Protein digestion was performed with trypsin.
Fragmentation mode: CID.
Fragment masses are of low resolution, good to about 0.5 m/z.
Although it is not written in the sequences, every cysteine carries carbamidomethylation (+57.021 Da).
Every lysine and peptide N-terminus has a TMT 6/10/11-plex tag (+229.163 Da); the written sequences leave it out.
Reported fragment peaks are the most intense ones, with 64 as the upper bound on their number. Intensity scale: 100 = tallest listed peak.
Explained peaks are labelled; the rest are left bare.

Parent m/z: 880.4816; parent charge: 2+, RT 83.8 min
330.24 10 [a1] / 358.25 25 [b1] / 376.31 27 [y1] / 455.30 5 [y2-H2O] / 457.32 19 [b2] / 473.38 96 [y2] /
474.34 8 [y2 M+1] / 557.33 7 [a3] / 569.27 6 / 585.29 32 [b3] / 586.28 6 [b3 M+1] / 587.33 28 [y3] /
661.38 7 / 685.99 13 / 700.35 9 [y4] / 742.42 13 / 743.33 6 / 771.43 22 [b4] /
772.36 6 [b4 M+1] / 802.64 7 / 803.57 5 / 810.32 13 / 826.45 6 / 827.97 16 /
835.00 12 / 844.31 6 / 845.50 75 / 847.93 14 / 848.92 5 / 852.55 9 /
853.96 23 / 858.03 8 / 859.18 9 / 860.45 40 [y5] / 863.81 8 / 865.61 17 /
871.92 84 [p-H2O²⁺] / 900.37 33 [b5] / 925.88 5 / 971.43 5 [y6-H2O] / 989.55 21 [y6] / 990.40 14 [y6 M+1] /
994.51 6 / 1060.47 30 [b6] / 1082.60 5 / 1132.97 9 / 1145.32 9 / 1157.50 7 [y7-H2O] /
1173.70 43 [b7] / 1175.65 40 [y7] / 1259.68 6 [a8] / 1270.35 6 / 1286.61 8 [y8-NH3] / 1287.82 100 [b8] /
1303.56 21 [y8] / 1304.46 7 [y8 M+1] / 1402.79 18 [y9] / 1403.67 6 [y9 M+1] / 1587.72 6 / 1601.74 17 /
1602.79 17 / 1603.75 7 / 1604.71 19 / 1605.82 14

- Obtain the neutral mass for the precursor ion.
  Multiplying (m/z − 1.00728) by 2 gives a neutral mass of 1758.949 Da.

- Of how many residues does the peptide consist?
  10 residues long.

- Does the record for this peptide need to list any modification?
  No, none.

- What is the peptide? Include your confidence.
  * QVQWECINPK (0.99)

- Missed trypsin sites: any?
  Count: 0.

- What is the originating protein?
  Copine-4 (Cpne4, Q8BLR2), residues 260 to 269.

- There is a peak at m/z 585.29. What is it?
  The peak at m/z 585.29 belongs to b3, i.e. the first 3 residues (QVQ), charge 1+.

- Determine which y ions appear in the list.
  y1, y2, y3, y4, y5, y6, y7, y8 and y9.